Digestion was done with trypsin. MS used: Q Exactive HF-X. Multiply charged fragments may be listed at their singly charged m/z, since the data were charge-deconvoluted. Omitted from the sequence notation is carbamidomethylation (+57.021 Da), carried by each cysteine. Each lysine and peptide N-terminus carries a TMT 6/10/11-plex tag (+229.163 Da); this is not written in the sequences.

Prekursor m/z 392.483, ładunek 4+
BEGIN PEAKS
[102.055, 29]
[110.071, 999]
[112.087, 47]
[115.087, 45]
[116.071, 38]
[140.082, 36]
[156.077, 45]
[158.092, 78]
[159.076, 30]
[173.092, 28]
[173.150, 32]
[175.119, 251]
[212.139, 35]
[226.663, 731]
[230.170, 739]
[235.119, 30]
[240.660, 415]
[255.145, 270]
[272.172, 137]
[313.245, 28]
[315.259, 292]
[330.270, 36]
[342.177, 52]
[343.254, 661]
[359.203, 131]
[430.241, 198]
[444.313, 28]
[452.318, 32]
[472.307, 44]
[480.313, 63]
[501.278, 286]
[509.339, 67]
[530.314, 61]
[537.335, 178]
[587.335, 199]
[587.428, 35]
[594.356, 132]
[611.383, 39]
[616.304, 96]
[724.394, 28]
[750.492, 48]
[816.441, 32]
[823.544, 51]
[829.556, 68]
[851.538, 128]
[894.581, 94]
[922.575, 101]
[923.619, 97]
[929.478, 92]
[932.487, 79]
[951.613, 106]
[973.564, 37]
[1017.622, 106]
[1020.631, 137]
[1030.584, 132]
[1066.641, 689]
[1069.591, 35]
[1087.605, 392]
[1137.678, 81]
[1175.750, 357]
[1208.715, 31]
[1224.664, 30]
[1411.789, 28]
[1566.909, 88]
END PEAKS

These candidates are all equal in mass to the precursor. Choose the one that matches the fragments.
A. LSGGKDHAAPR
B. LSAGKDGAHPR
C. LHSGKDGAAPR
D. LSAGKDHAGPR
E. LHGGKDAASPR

Select E (LHGGKDAASPR).

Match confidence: secure
Fragment matches:
m/z 175.119: y1
m/z 272.172: y2
m/z 359.203: y3
m/z 430.241: y4
m/z 501.278: y5
m/z 616.304: y6
m/z 973.564: y7
m/z 1030.584: y8
m/z 1087.605: y9
m/z 1224.664: y10
m/z 343.254: b1
m/z 480.313: b2
m/z 240.660: b2++
m/z 537.335: b3
m/z 594.356: b4
m/z 951.613: b5
m/z 1066.641: b6
m/z 1137.678: b7
m/z 1208.715: b8
m/z 158.092: y1-NH3
m/z 255.145: y2-NH3
m/z 342.177: y3-NH3
m/z 1069.591: y9-H2O
m/z 315.259: a1
m/z 452.318: a2
m/z 509.339: a3
m/z 923.619: a5
m/z 1566.909: parent
m/z 159.076: internal AS
m/z 472.307: internal GGK
m/z 530.314: internal GKD
m/z 587.335: internal GGKD
m/z 110.071: immonium H
m/z 112.087: immonium R-NH3
m/z 230.170: whole tag